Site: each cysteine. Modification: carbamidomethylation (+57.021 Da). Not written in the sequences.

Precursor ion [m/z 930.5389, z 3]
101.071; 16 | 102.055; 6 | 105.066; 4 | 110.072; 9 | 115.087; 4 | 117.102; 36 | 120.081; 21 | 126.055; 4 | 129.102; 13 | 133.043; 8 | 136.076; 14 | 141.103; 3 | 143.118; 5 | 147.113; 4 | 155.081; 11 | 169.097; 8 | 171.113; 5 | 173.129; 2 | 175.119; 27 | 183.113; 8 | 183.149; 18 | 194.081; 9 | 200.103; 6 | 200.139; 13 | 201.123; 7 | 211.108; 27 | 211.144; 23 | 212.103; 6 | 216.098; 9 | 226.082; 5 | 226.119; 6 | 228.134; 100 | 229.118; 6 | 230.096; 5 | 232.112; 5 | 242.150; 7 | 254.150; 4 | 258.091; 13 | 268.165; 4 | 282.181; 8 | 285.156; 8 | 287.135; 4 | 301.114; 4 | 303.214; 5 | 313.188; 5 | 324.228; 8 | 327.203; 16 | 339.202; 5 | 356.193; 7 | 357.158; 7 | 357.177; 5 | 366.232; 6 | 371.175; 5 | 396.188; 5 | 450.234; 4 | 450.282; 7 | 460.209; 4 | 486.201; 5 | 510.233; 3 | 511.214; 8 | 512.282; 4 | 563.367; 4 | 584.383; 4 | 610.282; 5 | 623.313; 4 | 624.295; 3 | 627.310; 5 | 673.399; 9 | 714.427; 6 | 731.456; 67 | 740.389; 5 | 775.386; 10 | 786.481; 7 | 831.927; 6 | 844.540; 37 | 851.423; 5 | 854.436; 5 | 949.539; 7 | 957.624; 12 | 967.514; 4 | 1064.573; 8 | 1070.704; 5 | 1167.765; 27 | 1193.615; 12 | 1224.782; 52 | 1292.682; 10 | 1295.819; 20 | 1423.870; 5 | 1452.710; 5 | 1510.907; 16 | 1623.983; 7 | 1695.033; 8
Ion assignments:
m/z 175.119: y1+
m/z 303.214: y2+
m/z 450.282: y3+
m/z 563.367: y4+
m/z 731.456: y6+
m/z 366.232: y6++
m/z 844.540: y7+
m/z 957.624: y8+
m/z 1070.704: y9+
m/z 1167.765: y10+
m/z 584.383: y10++
m/z 1224.782: y11+
m/z 1295.819: y12+
m/z 1423.870: y13+
m/z 1510.907: y14+
m/z 1623.983: y15+
m/z 1695.033: y16+
m/z 228.134: b2+
m/z 327.203: b3+
m/z 627.310: b6+
m/z 740.389: b7+
m/z 854.436: b8+
m/z 967.514: b9+
m/z 714.427: y6-NH3+
m/z 211.108: b2-NH3+
m/z 610.282: b6-NH3+
m/z 200.139: a2+
m/z 141.103: PA-CO internal
m/z 143.118: GL-CO internal
m/z 155.081: GP internal
m/z 169.097: PA internal
m/z 171.113: GL internal
m/z 173.129: LS-CO internal
m/z 183.113: LS-H2O internal
m/z 183.149: PL-CO internal
m/z 200.103: QA internal
m/z 201.123: LS internal
m/z 211.144: PL internal
m/z 216.098: SQ internal
m/z 226.119: AGP internal
m/z 229.118: VE internal
m/z 242.150: LQ internal
m/z 268.165: GPL internal
m/z 282.181: LPA internal
m/z 285.156: NGL internal
m/z 287.135: SQA internal
m/z 301.114: ENG internal
m/z 313.188: LQA internal
m/z 324.228: PLI internal
m/z 339.202: AGPL internal
m/z 356.193: NLQ internal
m/z 357.177: QVE internal
m/z 101.071: imm. Q
m/z 102.055: imm. E
m/z 120.081: imm. F
Best match: VQVENGLNLQALSQAGPLILPALFKR [0.99]
Molecular formula: C127H213N35O35
Precursor error: -0.5 ppm
Share of listed intensity explained: 72%
Protein: Protein Z-dependent protease inhibitor (Serpina10, Q62975)
Residues: 114-139
Protein's organism: Rattus norvegicus

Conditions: The sample originates from Rattus norvegicus. Sample conditions: method: nanoLC-MS/MS, data-dependent acquisition, label-free. The sample was digested using trypsin.